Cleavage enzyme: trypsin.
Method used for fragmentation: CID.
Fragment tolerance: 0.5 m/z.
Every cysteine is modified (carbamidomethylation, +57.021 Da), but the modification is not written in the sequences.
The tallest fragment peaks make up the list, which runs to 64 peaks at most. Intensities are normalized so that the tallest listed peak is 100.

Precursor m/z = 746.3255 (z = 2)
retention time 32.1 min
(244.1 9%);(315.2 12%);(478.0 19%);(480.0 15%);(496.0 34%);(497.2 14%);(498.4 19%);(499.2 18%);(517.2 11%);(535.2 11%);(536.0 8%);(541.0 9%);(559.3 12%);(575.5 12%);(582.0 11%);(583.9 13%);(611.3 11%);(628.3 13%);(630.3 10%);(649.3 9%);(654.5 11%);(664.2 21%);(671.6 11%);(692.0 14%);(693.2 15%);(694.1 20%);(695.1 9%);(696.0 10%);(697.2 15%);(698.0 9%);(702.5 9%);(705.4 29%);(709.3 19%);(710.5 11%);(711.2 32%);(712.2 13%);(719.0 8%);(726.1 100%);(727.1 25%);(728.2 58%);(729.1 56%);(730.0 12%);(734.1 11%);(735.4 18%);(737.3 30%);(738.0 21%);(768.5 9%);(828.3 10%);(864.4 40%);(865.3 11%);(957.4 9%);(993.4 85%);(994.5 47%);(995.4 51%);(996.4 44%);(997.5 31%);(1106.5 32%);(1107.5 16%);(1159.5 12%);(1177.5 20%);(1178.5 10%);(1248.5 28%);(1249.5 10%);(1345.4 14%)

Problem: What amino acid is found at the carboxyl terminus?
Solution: K, that is, lysine.

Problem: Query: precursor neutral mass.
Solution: Taking the proton mass 1.00728 off the m/z and then multiplying by 2 gives 1490.636 Da.

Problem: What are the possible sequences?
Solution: NEAALEEAEDSGEK (0.99)

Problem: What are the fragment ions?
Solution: b2 = 244.1; b3 = 315.2; b5 = 499.2; y5-H2O = 517.2; y5 = 535.2; b6-NH3 = 611.3; b6 = 628.3; y6 = 664.2; y7 = 735.4; p-H2O^2+ = 737.3; b8 = 828.3; y8 = 864.4; y8 M+1 = 865.3; b9 = 957.4; y9 = 993.4; y9 M+1 = 994.5; y10 = 1106.5; y10 M+1 = 1107.5; b11 = 1159.5; y11 = 1177.5; y11 M+1 = 1178.5; y12 = 1248.5; y12 M+1 = 1249.5; b13 = 1345.4